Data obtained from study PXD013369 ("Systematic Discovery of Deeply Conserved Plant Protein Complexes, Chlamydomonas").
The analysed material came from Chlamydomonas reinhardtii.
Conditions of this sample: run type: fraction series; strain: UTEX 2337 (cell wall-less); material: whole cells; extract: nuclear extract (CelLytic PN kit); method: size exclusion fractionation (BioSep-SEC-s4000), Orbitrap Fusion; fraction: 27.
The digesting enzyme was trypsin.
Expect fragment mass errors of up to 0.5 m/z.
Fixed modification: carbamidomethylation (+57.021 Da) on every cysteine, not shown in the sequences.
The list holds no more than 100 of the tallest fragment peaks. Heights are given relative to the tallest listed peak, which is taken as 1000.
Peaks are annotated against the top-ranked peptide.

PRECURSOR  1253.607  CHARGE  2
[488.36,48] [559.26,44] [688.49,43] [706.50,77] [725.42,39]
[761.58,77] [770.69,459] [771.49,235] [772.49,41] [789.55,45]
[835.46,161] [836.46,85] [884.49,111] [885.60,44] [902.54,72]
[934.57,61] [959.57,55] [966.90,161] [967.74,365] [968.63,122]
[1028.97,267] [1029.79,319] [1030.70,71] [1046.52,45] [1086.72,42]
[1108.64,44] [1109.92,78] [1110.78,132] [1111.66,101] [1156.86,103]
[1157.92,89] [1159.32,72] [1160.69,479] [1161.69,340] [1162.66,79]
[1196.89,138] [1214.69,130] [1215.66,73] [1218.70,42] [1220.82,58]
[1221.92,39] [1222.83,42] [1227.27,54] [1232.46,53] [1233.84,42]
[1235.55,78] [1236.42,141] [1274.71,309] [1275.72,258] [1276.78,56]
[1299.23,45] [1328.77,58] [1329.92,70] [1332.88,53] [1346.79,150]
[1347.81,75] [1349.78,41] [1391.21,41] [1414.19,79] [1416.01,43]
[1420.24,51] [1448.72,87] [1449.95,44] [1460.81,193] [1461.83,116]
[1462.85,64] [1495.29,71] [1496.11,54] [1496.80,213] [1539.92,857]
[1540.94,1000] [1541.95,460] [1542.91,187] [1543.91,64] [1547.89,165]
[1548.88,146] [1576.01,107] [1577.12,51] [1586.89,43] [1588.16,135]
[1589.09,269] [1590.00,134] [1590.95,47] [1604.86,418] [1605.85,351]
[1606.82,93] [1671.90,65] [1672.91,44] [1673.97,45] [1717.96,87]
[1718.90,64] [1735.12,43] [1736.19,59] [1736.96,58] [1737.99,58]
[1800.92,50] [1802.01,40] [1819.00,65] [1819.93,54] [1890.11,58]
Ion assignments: y11 1160.69; y15 1604.86; y15 iso1 1605.85; y11 iso1 1161.69; y12 1274.71; y12 iso1 1275.72; y13 1460.81; y14 1547.89; y8 835.46; b13 1346.79; y14 iso1 1548.88; b12-H2O 1214.69; y13 iso1 1461.83; b9-H2O 884.49; y16 1717.96; y8 iso1 836.46; y7 706.50; a8 761.58; b13 iso1 1347.81; b12-H2O iso1 1215.66; b9 902.54; y17 1819.00; b16 1671.90; y16 iso1 1718.90; y9 934.57; b13-H2O 1328.77; y18 1890.11; b10 959.57; y17 iso1 1819.93; b17 1800.92; b8 789.55; b9-H2O iso1 885.60; b16 iso1 1672.91; y6 559.26; y15-H2O 1586.89
Proposed sequence: M[Oxidation]AVVAEATLGSWNPEVEFAGNAAR (99%)
Molecular formula: C109H168N30O36S
Cleavages seen: 12 of 23
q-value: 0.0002
Source protein: Uncharacterized protein (CHLRE_07g313450v5, A0A2K3DII2)
Protein positions: 450-473
Organism: Chlamydomonas reinhardtii